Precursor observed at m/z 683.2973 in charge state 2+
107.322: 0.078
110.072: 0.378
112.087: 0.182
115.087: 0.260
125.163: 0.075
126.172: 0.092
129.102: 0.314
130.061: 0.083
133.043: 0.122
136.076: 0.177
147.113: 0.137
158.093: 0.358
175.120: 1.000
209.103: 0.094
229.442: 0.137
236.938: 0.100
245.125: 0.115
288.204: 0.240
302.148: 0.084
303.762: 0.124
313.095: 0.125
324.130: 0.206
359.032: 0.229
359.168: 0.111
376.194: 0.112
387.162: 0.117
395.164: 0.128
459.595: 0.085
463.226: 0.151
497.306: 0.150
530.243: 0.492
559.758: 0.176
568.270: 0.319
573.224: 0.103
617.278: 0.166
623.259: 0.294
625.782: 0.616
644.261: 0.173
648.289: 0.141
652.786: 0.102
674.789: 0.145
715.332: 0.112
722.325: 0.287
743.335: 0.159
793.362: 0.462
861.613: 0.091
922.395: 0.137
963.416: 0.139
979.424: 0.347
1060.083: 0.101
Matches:
1) DDRGEAVC[Carbamidomethyl]SGGSR 0.99
Mods: carbamidomethylation on C8
Molecular formula: C50H84N20O23S
Calculated mass: 1364.5739 Da
Bond coverage: 10 of 12
Assignments:
112.087  imm(R-NH3)
133.043  imm(C(cam))
158.093  y1-NH3
175.120  y1
245.125  y2-NH3
302.148  y3-NH3
359.168  a3
376.194  y4
387.162  b3
463.226  y5
559.758  y11-NH3 2+
568.270  y11 2+
573.224  b5
617.278  y12-NH3 2+
623.259  y6
625.782  y12 2+
644.261  b6
674.789  parent-NH3 2+
715.332  a7
722.325  y7
743.335  b7
793.362  y8
922.395  y9
979.424  y10

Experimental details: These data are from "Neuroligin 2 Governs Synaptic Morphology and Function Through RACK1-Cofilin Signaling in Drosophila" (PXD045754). The sample under study is from Drosophila melanogaster. Experimental condition: extract: affinity pull-down. Cleaved with trypsin. Note that the data were acquired on Q Exactive with HCD fragmentation.